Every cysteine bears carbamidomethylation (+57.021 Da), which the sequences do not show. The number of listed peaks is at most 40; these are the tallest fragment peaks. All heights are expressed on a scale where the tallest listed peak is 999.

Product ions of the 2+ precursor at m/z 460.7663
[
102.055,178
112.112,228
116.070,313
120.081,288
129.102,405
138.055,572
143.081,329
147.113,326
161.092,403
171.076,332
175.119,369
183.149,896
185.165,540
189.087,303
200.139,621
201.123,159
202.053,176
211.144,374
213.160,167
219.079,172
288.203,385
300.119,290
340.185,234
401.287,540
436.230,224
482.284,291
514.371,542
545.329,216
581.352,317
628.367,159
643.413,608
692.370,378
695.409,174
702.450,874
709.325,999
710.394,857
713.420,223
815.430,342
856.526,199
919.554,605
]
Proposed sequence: AM[+15.9949]STILLR
Match probability: 0.99
Could also be: none found
Chemical formula: C39H73N11O12S
Theoretical neutral mass: 919.5161 Da
Error: +2.1 ppm
Neutral mass: 919.518 Da
Peak labels:
* 702.450 = y6+
* 514.371 = y4+
* 401.287 = y3+
* 288.203 = y2+
* 175.119 = y1+
* 219.079 = b2+

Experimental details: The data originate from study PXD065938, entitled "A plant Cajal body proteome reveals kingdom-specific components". Sample organism: Nicotiana benthamiana. The study isolates plant Cajal bodies from Nicotiana benthamiana leaves by fluorescence-activated nuclei and particle sorting of coilin-GFP-labelled particles and profiles them by label-free proteomics against nuclear input and negative-control samples. TurboID proximity labelling with Cajal body proteins as baits, against free TurboID, complements the isolated proteome. The deposited runs are search-engine peak list partitions, each pooling spectra from all samples of one experiment. The digest was prepared with trypsin. Charge deconvolution was applied to those fragments whose charge was readable.